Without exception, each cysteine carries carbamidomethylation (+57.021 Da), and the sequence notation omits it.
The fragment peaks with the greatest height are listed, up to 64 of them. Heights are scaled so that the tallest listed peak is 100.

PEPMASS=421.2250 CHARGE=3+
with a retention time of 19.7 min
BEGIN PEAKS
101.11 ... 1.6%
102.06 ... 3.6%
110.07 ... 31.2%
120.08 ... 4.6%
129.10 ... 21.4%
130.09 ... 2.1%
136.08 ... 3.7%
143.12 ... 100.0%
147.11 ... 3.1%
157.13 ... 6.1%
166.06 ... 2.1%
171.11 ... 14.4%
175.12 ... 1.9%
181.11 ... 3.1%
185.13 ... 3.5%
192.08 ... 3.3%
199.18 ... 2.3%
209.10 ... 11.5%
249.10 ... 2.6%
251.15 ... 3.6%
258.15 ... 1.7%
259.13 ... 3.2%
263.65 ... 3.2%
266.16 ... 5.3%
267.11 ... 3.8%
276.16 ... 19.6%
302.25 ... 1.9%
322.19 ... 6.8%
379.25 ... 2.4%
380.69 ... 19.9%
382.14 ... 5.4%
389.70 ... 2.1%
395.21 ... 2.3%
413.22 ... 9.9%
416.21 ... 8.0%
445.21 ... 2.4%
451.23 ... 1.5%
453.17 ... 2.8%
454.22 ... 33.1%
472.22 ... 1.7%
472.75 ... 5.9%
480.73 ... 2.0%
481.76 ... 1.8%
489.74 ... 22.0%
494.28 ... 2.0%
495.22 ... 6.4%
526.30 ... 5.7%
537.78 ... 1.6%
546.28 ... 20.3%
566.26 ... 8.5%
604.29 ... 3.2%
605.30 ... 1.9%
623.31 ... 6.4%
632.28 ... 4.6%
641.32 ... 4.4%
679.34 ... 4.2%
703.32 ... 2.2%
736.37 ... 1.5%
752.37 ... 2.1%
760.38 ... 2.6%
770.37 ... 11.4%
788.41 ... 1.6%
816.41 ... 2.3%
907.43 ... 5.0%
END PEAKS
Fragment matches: 276.16: y2 +KE; 413.22: y3 +H; 526.30: y4 +I; 263.65: y4 2+; 641.32: y5 +D; 770.37: y6 +E; 907.43: y7 +H; 454.22: y7 2+; 489.74: y8 2+ +A; 546.28: y9 2+ +L; 171.11: b2 +GL; 736.37: b7; 258.15: y2-H2O; 259.13: y2-NH3; 395.21: y3-H2O; 623.31: y5-H2O; 752.37: y6-H2O; 445.21: y7-H2O 2+; 480.73: y8-H2O 2+; 143.12: a2; 157.13: int(LA-CO); 181.11: int(AH-CO); 185.13: int(LA); 209.10: int(AH); 249.10: int(HE-H2O); 251.15: int(IH); 266.16: int(HK); 267.11: int(HE); 322.19: int(LAH); 379.25: int(IHK); 382.14: int(HED); 451.23: int(LAHE); 453.17: int(AHED); 494.28: int(DIHK); 495.22: int(HEDI); 101.11: immonium K; 102.06: immonium E; 110.07: immonium H
Proposed peptide: GLLAHEDIHKE
ID confidence: 99%
Elemental formula: C55H88N16O18; Explained intensity: 76%; Bond coverage: 8 of 10; Observed mass: 1260.653 Da; Specificity: one end was not made by the enzyme; Stretches of unproven order: G1-L2, K10-E11

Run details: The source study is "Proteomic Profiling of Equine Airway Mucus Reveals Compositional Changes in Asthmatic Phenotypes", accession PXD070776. Material from Equus caballus was analysed. Recorded for this sample: material: airway mucus from bronchoalveolar lavage fluid; extract: Alcian Blue precipitated mucus pellet, FASP tryptic digest. Enzyme used for proteolysis: trypsin. The instrument was Q Exactive HF, and the fragmentation method was HCD.